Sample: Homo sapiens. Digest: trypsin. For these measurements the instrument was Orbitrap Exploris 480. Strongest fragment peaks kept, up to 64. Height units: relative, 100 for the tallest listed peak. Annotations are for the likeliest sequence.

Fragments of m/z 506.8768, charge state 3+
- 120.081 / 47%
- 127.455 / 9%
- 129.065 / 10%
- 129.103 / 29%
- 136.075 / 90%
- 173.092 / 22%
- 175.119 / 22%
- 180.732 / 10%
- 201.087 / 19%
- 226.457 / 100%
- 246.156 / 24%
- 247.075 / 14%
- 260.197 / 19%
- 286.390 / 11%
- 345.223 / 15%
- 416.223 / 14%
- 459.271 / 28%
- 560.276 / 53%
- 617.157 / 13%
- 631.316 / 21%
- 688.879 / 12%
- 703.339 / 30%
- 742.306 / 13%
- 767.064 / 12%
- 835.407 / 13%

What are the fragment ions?
y1 +R 175.119, y2 +A 246.156, y3 +V 345.223, y4 +N 459.271, y6 +DE 703.339, b2 +AE 201.087, a2 173.092, Y immonium 136.075

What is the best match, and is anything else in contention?
1. AEEC(cam)YYDENVAR (prob. 0.99)